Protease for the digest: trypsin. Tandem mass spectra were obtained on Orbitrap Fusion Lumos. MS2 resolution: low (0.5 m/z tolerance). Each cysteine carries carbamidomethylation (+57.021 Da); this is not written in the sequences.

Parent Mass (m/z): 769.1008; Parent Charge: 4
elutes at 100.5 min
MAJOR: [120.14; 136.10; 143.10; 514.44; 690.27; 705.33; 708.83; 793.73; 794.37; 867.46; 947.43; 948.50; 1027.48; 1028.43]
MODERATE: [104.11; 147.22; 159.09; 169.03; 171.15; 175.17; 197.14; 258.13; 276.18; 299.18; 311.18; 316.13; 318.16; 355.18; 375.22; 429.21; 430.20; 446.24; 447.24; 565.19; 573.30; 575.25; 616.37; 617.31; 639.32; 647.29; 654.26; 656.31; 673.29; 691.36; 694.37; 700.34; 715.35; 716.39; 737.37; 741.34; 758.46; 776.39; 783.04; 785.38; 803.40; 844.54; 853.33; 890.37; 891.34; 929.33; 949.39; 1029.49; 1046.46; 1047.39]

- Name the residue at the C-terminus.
  Lysine (K)

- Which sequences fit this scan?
  1. GIM(ox)EGEYDHLPEQAFYMVGSIDEAVEK	confident

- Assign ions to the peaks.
  y2 = 276.18, y3 = 375.22, y4 = 446.24, y5 = 575.25, y6 = 690.27, y7 = 803.40, y8 = 890.37, y9 = 947.43, y10 = 1046.46, b2 = 171.15, b3 = 318.16, b12²⁺ = 694.37, b13²⁺ = 758.46, b14²⁺ = 793.73, b15²⁺ = 867.46, y2-H2O = 258.13, y6-NH3 = 673.29, a2 = 143.10, y4-NH3 or b4-H2O = 429.21, imm M = 104.11, imm F = 120.14, imm Y = 136.10, y6 M+1 = 691.36, y8 M+1 = 891.34, y9 M+1 = 948.50, y10 M+1 = 1047.39

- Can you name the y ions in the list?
  y2, y3, y4, y5, y6, y7, y8, y9 and y10.

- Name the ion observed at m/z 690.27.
  The ion at m/z 690.27 is y6, corresponding to the last 6 residues (DEAVEK), charge 1+.